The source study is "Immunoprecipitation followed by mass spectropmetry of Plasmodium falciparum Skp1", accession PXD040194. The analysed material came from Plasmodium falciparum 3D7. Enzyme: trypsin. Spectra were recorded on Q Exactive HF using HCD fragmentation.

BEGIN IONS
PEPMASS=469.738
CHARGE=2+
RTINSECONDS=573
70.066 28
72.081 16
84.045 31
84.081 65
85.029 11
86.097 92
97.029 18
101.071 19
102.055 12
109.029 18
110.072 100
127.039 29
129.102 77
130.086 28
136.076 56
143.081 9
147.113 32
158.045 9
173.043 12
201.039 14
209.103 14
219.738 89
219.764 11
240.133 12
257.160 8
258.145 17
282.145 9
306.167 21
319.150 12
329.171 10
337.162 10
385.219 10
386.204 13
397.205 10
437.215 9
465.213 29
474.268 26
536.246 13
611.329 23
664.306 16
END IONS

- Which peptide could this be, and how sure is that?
  * (fo)-EGIHAQQK (confidence 85%)

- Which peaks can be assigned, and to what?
  110.07: imm(H); 86.10: imm(L/I); 129.10: y_1-H2O; 84.08: imm(K-NH3); 147.11: y_1; 84.05: imm(E-H2O); 465.21: b_4; 130.09: y_1-NH3; 474.27: y_4; 611.33: y_5; 306.17: y_5^2; 101.07: imm(Q); 258.15: y_2-NH3; 664.31: b_6; 209.10: internal-HA; 386.20: y_3-NH3; 536.25: b_5; 102.06: imm(E); 385.22: y_3-H2O; 337.16: internal-HAQ; 158.05: b_1; 437.22: a_4; 257.16: y_2-H2O

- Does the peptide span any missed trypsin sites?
  No missed sites.

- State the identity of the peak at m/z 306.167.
  At m/z 306.167: y_5^2, corresponding to the last 5 residues (HAQQK), charge 2+.

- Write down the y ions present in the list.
  y1, y4 and y5.

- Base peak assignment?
  Peak at m/z 110.072, assigned imm(H): the immonium ion of histidine.